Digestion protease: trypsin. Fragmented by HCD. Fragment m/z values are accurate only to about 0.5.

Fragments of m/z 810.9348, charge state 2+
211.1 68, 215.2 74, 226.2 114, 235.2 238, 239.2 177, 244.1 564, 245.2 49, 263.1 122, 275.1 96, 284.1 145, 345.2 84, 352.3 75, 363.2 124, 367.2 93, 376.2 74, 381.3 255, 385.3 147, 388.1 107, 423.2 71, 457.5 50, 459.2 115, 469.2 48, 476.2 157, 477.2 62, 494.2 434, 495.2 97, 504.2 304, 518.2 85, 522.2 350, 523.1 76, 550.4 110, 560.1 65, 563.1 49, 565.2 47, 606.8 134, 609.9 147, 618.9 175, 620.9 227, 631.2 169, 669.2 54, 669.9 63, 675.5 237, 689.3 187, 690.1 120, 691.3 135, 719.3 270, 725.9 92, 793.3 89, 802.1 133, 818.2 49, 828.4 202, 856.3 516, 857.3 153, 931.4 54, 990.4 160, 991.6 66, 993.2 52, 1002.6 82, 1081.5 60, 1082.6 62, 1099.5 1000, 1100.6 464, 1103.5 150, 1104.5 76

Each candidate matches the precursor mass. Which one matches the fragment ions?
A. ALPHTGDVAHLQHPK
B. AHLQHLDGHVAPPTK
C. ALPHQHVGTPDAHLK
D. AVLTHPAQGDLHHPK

The answer is D, AVLTHPAQGDLHHPK.

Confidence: high
Assignments:
  226.2 y2-H2O
  244.1 y2
  284.1 b3
  363.2 y3-H2O
  367.2 b4-H2O
  381.3 y3
  385.3 b4
  494.2 a5
  504.2 b5-H2O
  518.2 y4
  522.2 b5
  523.1 b5 13C
  550.4 y10²⁺
  618.9 y11²⁺
  620.9 b12²⁺
  631.2 y5
  669.2 y12²⁺
  725.9 y13²⁺
  802.1 precursor-H2O²⁺
  931.4 y8
  990.4 b10
  991.6 b10 13C
  1002.6 y9
  1081.5 y10-H2O
  1082.6 y10-NH3
  1099.5 y10
  1100.6 y10 13C
  1103.5 b11
  1104.5 b11 13C